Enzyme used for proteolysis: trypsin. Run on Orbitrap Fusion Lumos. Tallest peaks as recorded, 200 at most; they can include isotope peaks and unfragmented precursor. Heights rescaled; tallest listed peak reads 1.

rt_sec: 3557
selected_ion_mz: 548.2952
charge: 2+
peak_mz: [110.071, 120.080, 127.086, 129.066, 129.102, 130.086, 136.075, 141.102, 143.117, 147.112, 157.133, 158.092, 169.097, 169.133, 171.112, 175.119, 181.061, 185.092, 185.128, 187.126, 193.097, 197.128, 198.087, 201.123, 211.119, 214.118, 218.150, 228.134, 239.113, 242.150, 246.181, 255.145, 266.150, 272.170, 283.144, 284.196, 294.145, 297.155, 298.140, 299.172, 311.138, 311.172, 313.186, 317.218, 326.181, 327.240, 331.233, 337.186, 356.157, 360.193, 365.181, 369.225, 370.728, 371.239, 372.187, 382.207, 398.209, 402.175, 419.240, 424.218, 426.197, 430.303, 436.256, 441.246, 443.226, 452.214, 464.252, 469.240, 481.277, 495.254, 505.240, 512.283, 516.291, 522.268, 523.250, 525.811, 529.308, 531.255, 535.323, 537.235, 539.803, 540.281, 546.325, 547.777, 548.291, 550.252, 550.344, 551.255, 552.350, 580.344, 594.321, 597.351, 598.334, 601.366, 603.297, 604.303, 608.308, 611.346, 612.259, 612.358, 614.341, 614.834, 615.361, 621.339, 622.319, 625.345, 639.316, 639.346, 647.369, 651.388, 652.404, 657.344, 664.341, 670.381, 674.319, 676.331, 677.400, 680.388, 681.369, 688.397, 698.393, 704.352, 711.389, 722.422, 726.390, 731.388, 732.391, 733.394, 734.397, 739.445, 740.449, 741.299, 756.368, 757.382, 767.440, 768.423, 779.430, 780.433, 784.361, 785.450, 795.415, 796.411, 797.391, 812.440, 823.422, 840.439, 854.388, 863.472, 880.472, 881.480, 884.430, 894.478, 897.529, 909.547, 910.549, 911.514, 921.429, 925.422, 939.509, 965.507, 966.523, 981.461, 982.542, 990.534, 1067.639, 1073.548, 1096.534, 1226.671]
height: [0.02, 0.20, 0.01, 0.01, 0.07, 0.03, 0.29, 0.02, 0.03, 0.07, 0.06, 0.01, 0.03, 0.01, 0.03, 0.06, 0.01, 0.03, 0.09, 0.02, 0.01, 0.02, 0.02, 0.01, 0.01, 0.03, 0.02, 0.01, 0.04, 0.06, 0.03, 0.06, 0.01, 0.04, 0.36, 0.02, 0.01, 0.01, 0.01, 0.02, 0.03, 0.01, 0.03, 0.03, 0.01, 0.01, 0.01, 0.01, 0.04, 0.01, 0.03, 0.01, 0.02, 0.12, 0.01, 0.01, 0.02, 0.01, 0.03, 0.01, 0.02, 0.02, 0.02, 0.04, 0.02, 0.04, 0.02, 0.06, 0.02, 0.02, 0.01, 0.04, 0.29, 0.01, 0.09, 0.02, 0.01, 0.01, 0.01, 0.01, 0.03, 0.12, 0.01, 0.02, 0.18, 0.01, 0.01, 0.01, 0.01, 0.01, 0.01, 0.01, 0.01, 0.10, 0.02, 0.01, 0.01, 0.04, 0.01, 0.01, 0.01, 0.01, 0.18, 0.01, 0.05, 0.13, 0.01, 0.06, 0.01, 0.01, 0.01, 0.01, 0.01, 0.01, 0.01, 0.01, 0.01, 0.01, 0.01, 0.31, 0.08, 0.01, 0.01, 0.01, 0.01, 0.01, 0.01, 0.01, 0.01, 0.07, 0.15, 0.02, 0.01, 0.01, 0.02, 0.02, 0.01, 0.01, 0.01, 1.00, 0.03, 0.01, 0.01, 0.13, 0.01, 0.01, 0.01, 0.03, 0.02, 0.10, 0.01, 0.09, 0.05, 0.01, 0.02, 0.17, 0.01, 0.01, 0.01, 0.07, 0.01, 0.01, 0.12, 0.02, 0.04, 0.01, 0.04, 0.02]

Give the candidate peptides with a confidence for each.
{"FYPSGNLAVK": "99%"}

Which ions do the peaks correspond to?
y1 = 147.112, y2 = 246.181, y3 = 317.218, y4 = 430.303, y6 = 601.366, y7 = 688.397, y8 = 785.450, b2 = 311.138, y1-H2O = 129.102, y1-NH3 = 130.086, y7-H2O = 670.381, y8-H2O = 767.440, y8-NH3 = 768.423, a2 = 283.144, precursor++ = 548.291, internal LAV = 284.196, internal NLA = 299.172, internal PSGN = 356.157, internal SGNL = 372.187, internal PSGNL = 469.240, internal PSGNLA = 540.281, imm(F) = 120.080, imm(Y) = 136.075
Probably mixed in: ALGLPIERPK, charge 2, m/z 547.34; its peaks: b2 = 185.128, b3 = 242.150, y4 = 529.308, y6 = 739.445, y8 = 909.547